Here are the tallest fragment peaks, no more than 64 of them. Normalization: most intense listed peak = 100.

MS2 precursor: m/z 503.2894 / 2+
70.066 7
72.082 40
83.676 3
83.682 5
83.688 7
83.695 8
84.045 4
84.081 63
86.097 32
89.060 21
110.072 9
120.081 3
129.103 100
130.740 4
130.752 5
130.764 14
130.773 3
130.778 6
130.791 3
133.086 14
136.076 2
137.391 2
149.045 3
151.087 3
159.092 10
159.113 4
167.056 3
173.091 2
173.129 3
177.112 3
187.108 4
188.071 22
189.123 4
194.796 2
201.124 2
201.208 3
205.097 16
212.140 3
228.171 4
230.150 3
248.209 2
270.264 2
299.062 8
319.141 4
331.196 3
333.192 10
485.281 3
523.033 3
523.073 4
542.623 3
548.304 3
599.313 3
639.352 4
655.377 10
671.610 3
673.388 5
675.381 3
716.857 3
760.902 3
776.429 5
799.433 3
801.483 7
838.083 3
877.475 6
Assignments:
- 84.08: immonium K-NH3
- 72.08: immonium V
- 205.10: y(1)
- 655.38: b(7)-H2O
- 333.19: y(2)
- 159.09: immonium W
- 801.48: b(8)
- 877.48: y(8)
- 776.43: y(7)
- 673.39: b(7)
- 331.20: b(3)
- 675.38: y(6)
- 230.15: b(2)
- 212.14: b(2)-H2O
Proposed peptide: KTTVGSVKW
Reliability: almost certain, 99%
Modified residues: none
Chemical formula: C46H76N12O13
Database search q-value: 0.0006
Protein: AP-1 complex subunit mu-1 (AP1M1, Q9BXS5)
Location: 326-334
Taxon: Homo sapiens
Neutral mass: 1004.564 Da

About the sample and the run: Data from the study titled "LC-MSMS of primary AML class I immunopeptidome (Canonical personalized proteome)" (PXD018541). Organism: Homo sapiens. Conditions of this sample: material: leukemic blasts; clinical group: acute myeloid leukemia; extract: MHC class I peptides. Digestion: none; peptides measured without protease treatment. Spectrometer: Q Exactive HF.